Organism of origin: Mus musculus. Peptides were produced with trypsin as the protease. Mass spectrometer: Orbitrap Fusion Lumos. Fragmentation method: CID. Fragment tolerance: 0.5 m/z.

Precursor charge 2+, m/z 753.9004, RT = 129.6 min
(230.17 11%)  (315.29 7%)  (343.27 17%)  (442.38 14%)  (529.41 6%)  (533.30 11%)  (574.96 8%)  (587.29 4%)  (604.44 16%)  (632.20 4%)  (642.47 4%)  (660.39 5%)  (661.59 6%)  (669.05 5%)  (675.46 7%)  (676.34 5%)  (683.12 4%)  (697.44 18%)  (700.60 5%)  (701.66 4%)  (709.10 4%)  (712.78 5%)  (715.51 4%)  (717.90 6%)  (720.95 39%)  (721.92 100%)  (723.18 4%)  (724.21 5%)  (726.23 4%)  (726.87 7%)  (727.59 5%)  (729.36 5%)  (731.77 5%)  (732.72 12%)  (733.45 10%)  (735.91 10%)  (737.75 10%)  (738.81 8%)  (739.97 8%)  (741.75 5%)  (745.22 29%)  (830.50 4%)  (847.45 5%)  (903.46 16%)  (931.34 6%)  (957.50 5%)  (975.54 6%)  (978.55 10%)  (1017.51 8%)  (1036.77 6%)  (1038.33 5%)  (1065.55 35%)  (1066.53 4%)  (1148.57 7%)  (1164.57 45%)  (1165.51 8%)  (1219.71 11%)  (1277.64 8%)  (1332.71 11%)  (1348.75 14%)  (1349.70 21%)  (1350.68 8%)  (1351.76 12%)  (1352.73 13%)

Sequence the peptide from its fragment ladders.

At charge 2+, a precursor m/z of 753.9004 gives a neutral mass of 1505.786 Da.

y ions: C-terminus first, starting mass water plus a proton (19.018):
y? 604.44: +585.42 = an open gap
y? 733.45: +129.01 = E
y? 847.45: +114.00 = N
y? 978.55: +131.10 = M
y? 1065.55: +87.00 = S
y? 1164.57: +99.02 = V
MH+ exceeds the last y ion by 342.22, corresponding to L/I with the terminal +229.16

b series, reading in from the N-terminus, initial value a proton (1.007):
b1 343.27: +342.26 = L/I with the terminal +229.16
b2 442.38: +99.11 = V
b3 529.41: +87.03 = S
b4 660.39: +130.98 = M
b6 903.46: +243.07 = maybe D + Q, or E + N, or G + W, or R + S; order not shown
b7 1017.51: +114.05 = N
b8 1148.57: +131.06 = M
b9 1219.71: +71.14 = A
b10 1332.71: +113.00 = L/I
Step from the last b ion to MH+ less water: 156.07 = R

The sequence assigned to this spectrum is (+229.16)-IVSMNENMALR, and its computed mass is 1505.790 Da. Telling L from I takes more than these masses.

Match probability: 0.99
Peak assignments:
315.29  a1
343.27  b1
442.38  b2
529.41  b3
533.30  y9++
587.29  y5-NH3
604.44  y5
642.47  b4-H2O
660.39  b4
715.51  y6-H2O
733.45  y6
745.22  precursor-H2O++
830.50  y7-NH3
847.45  y7
903.46  b6
978.55  y8
1017.51  b7
1065.55  y9
1066.53  y9 13C
1148.57  b8
1164.57  y10
1165.51  y10 13C
1219.71  b9
1332.71  b10